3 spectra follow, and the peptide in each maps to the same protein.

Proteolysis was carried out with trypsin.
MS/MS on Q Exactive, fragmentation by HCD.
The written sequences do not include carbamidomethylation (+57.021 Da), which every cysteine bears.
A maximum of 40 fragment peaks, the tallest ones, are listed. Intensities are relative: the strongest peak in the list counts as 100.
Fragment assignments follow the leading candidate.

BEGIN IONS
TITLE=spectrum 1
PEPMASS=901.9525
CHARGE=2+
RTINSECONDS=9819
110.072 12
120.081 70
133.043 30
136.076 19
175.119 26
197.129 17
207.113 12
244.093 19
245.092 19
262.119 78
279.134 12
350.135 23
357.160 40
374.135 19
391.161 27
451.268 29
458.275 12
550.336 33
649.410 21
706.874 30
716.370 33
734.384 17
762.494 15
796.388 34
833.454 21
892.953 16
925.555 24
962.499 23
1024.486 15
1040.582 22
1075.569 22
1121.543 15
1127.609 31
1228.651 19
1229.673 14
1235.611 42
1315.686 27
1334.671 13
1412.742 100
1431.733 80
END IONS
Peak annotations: Imm-F (120.081), Imm-Y (136.076), y1 (175.119), internal NE (244.093), b2-NH3 (245.092), b2 (262.119), b3-NH3 (374.135), b3 (391.161), y3 (451.268), y4 (550.336), y5 (649.410), y12^2 (706.874), y6 (762.494), precursor-H2O^2 (892.953), y7 (925.555), y8 (1040.582), y9 (1127.609), y10 (1228.651), y11 (1315.686), y12 (1412.742)
Sequence: FNEPSTSDYLVVYLR
Estimated probability: 99%
Other candidates: none found

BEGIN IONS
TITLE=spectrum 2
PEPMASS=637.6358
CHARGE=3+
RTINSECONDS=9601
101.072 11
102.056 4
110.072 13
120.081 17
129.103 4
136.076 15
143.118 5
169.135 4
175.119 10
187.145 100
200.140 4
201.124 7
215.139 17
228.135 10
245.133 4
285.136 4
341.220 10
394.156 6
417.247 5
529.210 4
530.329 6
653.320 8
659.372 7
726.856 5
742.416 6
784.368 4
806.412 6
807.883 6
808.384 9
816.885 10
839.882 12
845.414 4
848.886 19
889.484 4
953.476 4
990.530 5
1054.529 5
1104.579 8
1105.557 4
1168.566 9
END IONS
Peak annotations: Imm-E (102.056), Imm-H (110.072), Imm-F (120.081), y1 (175.119), a2 (187.145), b2 (215.139), internal FH (285.136), y3 (417.247), y4 (530.329), y10^2 (653.320), y5 (659.372), y11^2 (726.856), y6-CH4SO (742.416), y12^2 (784.368), y6 (806.412), y13-CH4SO^2 (816.885), y13-H2O^2 (839.882), y13^2 (848.886), y7-CH4SO (889.484), y7 (953.476), y8-CH4SO (990.530), y8 (1054.529), y9 (1168.566)
Sequence: TIEDFHNTFM[Oxidation]ELIER
Estimated probability: 99%
Other candidates: none found

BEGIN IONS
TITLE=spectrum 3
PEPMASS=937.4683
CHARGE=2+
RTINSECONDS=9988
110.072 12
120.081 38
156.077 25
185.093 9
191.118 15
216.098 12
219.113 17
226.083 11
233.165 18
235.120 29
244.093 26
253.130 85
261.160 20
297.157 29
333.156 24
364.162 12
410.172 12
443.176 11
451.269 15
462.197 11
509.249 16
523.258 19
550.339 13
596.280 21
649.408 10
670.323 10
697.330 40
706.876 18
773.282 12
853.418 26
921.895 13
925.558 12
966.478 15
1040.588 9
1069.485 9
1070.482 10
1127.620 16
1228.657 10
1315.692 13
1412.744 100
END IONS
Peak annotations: Imm-F (120.081), a2 (191.118), b2 (219.113), b3 (333.156), y3 (451.269), b4 (462.197), y4 (550.339), y5 (649.408), y12^2 (706.876), y7 (925.558), y8 (1040.588), y9 (1127.620), y10 (1228.657), y11 (1315.692), y12 (1412.744)
Sequence: AFNEPSTSDYLVVYLR
Estimated probability: 99%
Other candidates: none found

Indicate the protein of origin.
ubiquitinyl hydrolase 1 (OTUB1, A0A8V0X5G9, Gallus gallus).

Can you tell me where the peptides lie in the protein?
TIEDFHNTFMELIER (205-219), AFNEPSTSDYLVVYLR (232-247), FNEPSTSDYLVVYLR (233-247).

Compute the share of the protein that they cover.
Sequence coverage is 9% (31 of 342 residues).